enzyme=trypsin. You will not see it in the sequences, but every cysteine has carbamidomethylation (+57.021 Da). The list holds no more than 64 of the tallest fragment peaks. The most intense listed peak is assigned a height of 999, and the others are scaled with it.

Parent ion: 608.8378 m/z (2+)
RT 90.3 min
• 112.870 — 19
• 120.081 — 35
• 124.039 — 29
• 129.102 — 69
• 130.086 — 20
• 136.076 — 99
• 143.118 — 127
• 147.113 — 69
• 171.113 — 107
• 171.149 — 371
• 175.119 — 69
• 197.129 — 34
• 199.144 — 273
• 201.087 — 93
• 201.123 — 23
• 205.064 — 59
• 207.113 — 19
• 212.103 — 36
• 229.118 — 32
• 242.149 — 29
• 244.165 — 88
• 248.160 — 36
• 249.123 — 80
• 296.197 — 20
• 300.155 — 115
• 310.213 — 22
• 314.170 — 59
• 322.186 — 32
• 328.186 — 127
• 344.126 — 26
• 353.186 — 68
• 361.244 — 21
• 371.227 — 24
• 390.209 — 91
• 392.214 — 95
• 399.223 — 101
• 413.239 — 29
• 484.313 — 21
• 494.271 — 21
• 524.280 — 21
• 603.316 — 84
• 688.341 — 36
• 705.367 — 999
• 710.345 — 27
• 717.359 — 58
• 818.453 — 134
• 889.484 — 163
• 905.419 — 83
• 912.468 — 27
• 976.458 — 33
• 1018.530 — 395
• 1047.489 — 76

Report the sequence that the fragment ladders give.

Since the precursor at m/z 608.8378 has charge 2+, its neutral mass is 1215.661 Da.

y ladder, read from the C-terminal end, beginning with water plus a proton (19.018):
y1 175.119: +156.101 = R
y2 322.186: +147.067 = F
y4 494.271: +172.085 = a gap that fits A + T (order open)
y6 705.367: +211.096 = a gap that fits N + P (order open)
y7 818.453: +113.086 = L/I
y8 889.484: +71.031 = A
y9 1018.530: +129.046 = E
From the final y ion to the full peptide (MH+): 198.14 = possibly V + V

b series | from N-terminus | start H+ (1.007):
b2 199.144: +198.137 = possibly V + V
b3 328.186: +129.042 = E
b4 399.223: +71.037 = A

These singly charged ions give only part of the sequence: [198.137 Da]EAL[211.096 Da][172.085 Da]FR. Any L could be I.

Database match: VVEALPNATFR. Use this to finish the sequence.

The gap of 198.137 is VV, calculated 198.137.
The gap of 211.096 is PN, calculated 211.096.
The gap of 172.085 is AT, calculated 172.085.
The peptide's calculated mass is 1215.661 Da.

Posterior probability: 99%
Peaks accounted for: y1 at 175.12 | y2 at 322.19 | y4 at 494.27 | y6 at 705.37 | y6(2+) at 353.19 | y7 at 818.45 | y8 at 889.48 | y9 at 1018.53 | b2 at 199.14 | b3 at 328.19 | b4 at 399.22 | y6-17 at 688.34 | a2 at 171.15 | a4 at 371.23 | internal-EA at 201.09 | internal-VE-28 at 201.12 | internal-PN at 212.10 | internal-VE at 229.12 | internal-TF at 249.12 | internal-VEA at 300.16 | internal-EAL at 314.17 | internal-VEAL at 413.24 | imm F at 120.08
Another precursor seems to contribute: AVAAGMNPMDLK, charge 2, m/z 609.30; its peaks: y1 at 147.11 | b2 at 171.11 | b3 at 242.15 | y5 at 603.32 | y6 at 717.36 | y8 at 905.42 | y9 at 976.46 | y10 at 1047.49